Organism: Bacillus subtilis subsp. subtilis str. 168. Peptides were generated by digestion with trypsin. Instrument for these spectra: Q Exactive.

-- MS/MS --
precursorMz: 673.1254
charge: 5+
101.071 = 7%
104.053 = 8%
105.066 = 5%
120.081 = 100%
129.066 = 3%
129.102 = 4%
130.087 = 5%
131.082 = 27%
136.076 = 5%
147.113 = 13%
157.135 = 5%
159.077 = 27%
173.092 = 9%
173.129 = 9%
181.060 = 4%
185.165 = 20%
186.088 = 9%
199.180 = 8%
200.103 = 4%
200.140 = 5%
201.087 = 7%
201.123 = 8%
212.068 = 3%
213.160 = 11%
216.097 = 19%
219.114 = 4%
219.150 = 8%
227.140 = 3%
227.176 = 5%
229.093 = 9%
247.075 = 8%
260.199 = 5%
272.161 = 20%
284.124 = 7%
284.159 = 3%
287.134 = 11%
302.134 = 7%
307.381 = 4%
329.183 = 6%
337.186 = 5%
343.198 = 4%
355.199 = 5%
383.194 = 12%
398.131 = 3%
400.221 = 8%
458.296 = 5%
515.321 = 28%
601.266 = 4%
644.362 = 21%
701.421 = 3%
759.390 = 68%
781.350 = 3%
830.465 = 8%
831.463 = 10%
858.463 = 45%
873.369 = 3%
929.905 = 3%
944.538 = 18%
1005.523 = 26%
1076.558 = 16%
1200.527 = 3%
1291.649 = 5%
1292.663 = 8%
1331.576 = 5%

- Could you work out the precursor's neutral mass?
  3360.591 Da, found by subtracting 1.00728 from the m/z and multiplying the difference by 5.

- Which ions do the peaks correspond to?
  147.11 y1+ +K
260.20 y2+ +L
458.30 y4+ +PT
515.32 y5+ +G
644.36 y6+ +E
759.39 y7+ +D
858.46 y8+ +V
1005.52 y9+ +F
1076.56 y10+ +A
1291.65 y12+ +SQ
159.08 b2+ +SA
272.16 b3+ +I
343.20 b4+ +A
1200.53 b11+
1331.58 b12+ +M
873.37 b16++
929.91 b17++ +L
129.10 y1-H2O+
130.09 y1-NH3+
131.08 a2+
173.09 internal AE-CO
173.13 internal IS-CO
185.17 internal LV-CO
186.09 internal AN
200.10 internal QA
201.09 internal AE
201.12 internal IS
213.16 internal LV
216.10 internal SQ
219.11 internal AF
229.09 internal NN
247.08 internal MD
284.12 internal EGP
287.13 internal SQA
329.18 internal ISQ
400.22 internal ISQA
101.07 Q immonium
104.05 M immonium
120.08 F immonium
136.08 Y immonium
1292.66 y12+ isotope

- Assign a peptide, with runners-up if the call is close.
  SAIANAEHNYEMDANNLVISQAFVDEGPTLK [99%]

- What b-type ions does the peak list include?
  b2, b3, b4, b11, b12, b16 and b17.